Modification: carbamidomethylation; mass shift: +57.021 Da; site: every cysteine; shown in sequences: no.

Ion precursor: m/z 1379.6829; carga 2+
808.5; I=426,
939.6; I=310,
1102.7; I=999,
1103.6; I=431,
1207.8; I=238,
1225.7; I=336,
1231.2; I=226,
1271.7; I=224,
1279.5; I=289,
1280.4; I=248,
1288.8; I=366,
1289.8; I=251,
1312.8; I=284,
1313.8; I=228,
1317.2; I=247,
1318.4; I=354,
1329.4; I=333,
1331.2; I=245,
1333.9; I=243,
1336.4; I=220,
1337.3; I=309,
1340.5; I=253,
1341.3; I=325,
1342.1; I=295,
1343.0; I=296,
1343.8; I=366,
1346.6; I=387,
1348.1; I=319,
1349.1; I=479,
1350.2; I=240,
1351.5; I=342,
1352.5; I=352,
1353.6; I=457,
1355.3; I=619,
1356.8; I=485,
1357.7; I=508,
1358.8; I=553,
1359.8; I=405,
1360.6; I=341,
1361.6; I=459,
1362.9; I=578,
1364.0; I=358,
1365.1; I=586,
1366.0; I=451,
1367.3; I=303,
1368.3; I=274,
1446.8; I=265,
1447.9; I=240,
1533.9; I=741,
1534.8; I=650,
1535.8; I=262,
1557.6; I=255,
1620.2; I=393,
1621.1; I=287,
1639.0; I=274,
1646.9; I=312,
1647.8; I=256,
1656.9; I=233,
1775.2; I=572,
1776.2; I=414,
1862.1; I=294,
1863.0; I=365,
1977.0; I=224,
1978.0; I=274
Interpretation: LGLEGGAIADSQISASSVYMGFMGLQR [good]
Modified residues: none; Matched intensity: 36%; Cleavages seen: 9 of 26; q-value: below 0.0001; Source protein: Lactadherin (Mfge8, P70490); Position in protein: 115-141; Measured neutral mass: 2757.351 Da
What each peak is:
| m/z | ion |
|---|---|
| 808.5 | y7+ |
| 939.6 | y8+ +M |
| 1102.7 | y9+ +Y |
| 1288.8 | y11+ +SV |
| 1446.8 | y13+ +AS |
| 1533.9 | y14+ +S |
| 1646.9 | y15+ +I |
| 1862.1 | y17+ +SQ |
| 1977.0 | y18+ +D |
| 1225.7 | b13+ |
| 1312.8 | b14+ +S |
| 1656.9 | b18+ |
| 1271.7 | y11-NH3+ |
| 1207.8 | b13-H2O+ |
| 1639.0 | b18-H2O+ |
| 1103.6 | y9+ M+1 |
| 1289.8 | y11+ M+1 |
| 1313.8 | b14+ M+1 |
| 1447.9 | y13+ M+1 |
| 1534.8 | y14+ M+1 |
| 1647.8 | y15+ M+1 |
| 1863.0 | y17+ M+1 |
| 1978.0 | y18+ M+1 |

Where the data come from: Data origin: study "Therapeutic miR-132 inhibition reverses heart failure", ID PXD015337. Organism: Rattus norvegicus. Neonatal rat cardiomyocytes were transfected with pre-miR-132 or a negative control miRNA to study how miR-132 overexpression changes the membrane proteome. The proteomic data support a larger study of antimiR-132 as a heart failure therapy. Recorded for this sample: material: neonatal rat cardiomyocytes, membrane protein fraction. The protease here was trypsin. Instrument = Orbitrap Fusion Lumos. MS2 resolution: low (0.5 m/z tolerance).